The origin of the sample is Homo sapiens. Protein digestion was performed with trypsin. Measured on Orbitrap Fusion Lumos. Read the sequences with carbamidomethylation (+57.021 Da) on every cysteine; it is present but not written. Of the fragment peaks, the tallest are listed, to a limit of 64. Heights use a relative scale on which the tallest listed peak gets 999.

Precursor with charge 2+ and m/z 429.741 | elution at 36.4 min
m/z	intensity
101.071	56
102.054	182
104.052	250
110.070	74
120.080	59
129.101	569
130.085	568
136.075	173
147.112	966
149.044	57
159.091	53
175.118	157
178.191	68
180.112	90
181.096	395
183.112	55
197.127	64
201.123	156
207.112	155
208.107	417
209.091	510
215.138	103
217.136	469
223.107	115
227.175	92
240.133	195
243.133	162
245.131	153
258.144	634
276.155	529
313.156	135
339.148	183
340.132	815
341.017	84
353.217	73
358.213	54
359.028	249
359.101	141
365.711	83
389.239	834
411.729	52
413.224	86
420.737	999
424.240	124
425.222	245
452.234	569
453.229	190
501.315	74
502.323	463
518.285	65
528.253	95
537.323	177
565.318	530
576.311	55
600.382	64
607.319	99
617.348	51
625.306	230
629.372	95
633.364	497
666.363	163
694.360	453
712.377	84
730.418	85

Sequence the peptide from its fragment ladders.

Converting the precursor at m/z 429.741 (2+) to neutral mass gives 857.467 Da.

y series, reading in from the C-terminus, initial value water plus a proton (19.018):
y1 147.112: +128.094 = K
y2 276.155: +129.043 = E
y3 389.239: +113.084 = L/I
y4 502.323: +113.084 = L/I
y5 633.364: +131.041 = M
y6 730.418: +97.054 = P
Going from the last y ion to the whole peptide (MH+): 128.06 = Q

Peptide matched to the spectrum: QPMILEK, computed mass 857.468 Da. Telling L from I takes more than these masses.

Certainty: secure
Assignments: 420.737 = p-H2O++, 147.112 = y1+, 389.239 = y3+, 340.132 = b3-NH3+, 258.144 = y2-H2O+, 129.101 = y1-H2O+, 452.234 = b4-H2O+, 130.085 = y1-NH3+, 565.318 = b5-H2O+, 276.155 = y2+, 209.091 = b2-NH3+, 633.364 = y5+, 217.136 = int. MI-CO, 502.323 = y4+, 694.360 = b6-H2O+, 208.107 = b2-H2O+, 104.052 = imm(M), 339.148 = b3-H2O+, 102.054 = imm(E), 243.133 = int. LE, 245.131 = int. MI, 215.138 = int. LE-CO, 227.175 = int. IL, 730.418 = y6+, 365.711 = y6++, 101.071 = a1+, 358.213 = int. MIL